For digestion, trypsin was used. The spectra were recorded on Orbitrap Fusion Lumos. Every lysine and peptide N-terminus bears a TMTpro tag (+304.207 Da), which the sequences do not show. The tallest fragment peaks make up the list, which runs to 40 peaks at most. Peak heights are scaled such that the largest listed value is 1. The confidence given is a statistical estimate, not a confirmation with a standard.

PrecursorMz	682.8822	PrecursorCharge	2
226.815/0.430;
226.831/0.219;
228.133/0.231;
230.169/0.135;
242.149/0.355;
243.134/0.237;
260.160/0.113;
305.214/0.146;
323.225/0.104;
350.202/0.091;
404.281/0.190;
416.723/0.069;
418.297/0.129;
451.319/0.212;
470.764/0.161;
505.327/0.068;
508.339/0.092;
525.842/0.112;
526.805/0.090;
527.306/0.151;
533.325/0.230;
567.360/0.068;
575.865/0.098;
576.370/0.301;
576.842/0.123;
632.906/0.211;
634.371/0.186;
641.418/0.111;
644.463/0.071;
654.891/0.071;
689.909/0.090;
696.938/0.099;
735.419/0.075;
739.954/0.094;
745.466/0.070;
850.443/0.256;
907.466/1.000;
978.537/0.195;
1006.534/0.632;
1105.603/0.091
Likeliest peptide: VETTDGVVQL
P(correct): 99%
Theoretical neutral mass: 1363.7520 Da
Mass error: -1.5 ppm
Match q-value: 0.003
Observed mass: 1363.750 Da
Termini: one end was not made by the enzyme
Fragment ions:
226.815/0.430 <unknown>;
226.831/0.219 <unknown>;
228.133/0.231 <internal-VQ>;
230.169/0.135 <unknown>;
242.149/0.355 <y2-H2O>;
243.134/0.237 <y2-NH3>;
260.160/0.113 <y2>;
305.214/0.146 <cleaved tag>;
323.225/0.104 <unknown>;
350.202/0.091 <unknown>;
404.281/0.190 <b1>;
416.723/0.069 <unknown>;
418.297/0.129 <unknown>;
451.319/0.212 <unknown>;
470.764/0.161 <unknown>;
505.327/0.068 <a2>;
508.339/0.092 <unknown>;
525.842/0.112 <unknown>;
526.805/0.090 <unknown>;
527.306/0.151 <unknown>;
533.325/0.230 <b2>;
567.360/0.068 <unknown>;
575.865/0.098 <unknown>;
576.370/0.301 <unknown>;
576.842/0.123 <unknown>;
632.906/0.211 <unknown>;
634.371/0.186 <b3>;
641.418/0.111 <unknown>;
644.463/0.071 <unknown>;
654.891/0.071 <unknown>;
689.909/0.090 <unknown>;
696.938/0.099 <unknown>;
735.419/0.075 <b4>;
739.954/0.094 <unknown>;
745.466/0.070 <unknown>;
850.443/0.256 <b5>;
907.466/1.000 <b6>;
978.537/0.195 <a7>;
1006.534/0.632 <b7>;
1105.603/0.091 <b8>